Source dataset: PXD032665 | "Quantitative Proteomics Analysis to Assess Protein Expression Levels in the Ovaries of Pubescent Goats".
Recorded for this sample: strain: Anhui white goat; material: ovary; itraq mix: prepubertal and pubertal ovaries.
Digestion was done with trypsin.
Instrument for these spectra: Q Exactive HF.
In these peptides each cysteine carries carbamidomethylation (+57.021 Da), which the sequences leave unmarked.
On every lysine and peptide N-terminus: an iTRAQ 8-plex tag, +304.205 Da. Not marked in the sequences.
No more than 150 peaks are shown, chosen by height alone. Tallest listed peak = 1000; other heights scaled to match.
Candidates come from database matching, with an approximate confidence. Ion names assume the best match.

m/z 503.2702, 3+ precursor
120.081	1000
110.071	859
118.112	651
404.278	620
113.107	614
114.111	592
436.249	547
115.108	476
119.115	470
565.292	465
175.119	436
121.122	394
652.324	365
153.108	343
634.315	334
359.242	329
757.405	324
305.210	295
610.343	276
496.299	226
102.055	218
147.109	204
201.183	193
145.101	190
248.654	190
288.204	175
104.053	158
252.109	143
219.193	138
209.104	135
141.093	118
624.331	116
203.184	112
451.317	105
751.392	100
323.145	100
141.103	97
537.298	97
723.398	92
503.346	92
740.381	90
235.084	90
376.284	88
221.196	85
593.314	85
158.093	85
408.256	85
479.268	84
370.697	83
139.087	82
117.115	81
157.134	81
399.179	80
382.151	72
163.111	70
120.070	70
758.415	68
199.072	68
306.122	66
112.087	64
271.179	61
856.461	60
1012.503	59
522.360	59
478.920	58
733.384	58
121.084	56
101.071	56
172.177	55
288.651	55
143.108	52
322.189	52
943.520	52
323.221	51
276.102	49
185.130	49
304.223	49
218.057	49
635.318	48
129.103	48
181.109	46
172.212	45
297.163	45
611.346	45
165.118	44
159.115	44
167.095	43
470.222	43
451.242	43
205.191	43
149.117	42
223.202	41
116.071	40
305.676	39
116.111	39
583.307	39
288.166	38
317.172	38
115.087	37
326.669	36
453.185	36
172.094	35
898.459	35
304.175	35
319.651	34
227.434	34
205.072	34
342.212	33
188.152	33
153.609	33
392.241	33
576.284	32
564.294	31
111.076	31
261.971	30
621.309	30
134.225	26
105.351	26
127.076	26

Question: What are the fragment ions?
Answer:
  175.119 y1 +R
  288.204 y2 +I
  359.242 y3 +A
  496.299 y4 +H
  248.654 y4^2+
  610.343 y5 +N
  305.676 y5^2+
  757.405 y6 +F
  943.520 y8 +SV
  436.249 b1 +M
  565.292 b2 +E
  652.324 b3 +S
  751.392 b4 +V
  898.459 b5 +F
  1012.503 b6 +N
  158.093 y1-NH3
  271.179 y2-NH3
  342.212 y3-NH3
  479.268 y4-NH3
  593.314 y5-NH3
  297.163 y5-NH3^2+
  740.381 y6-NH3
  370.697 y6-NH3^2+
  634.315 b3-H2O
  733.384 b4-H2O
  408.256 a1
  537.298 a2
  624.331 a3
  723.398 a4
  157.134 int AI-CO
  181.109 int HA-CO
  185.130 int AI
  209.104 int HA
  252.109 int NH
  322.189 int HAI
  323.145 int NHA
  399.179 int FNH
  102.055 immonium E
  104.053 immonium M
  110.071 immonium H
  112.087 immonium R-NH3
  113.107 tag reporter
  114.111 tag reporter
  115.108 tag reporter
  116.111 tag reporter
  117.115 tag reporter
  118.112 tag reporter
  119.115 tag reporter
  121.122 tag reporter
  111.076 immonium H isotope
  611.346 y5 isotope
  635.318 b3-H2O isotope
  758.415 y6 isotope

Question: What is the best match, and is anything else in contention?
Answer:
- MESVFNHAIR: near certain

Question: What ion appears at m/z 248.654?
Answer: m/z 248.654 is assigned as y4^2+, that is, the last 4 residues (HAIR), charge 2+.

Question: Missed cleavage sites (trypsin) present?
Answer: Count: 0.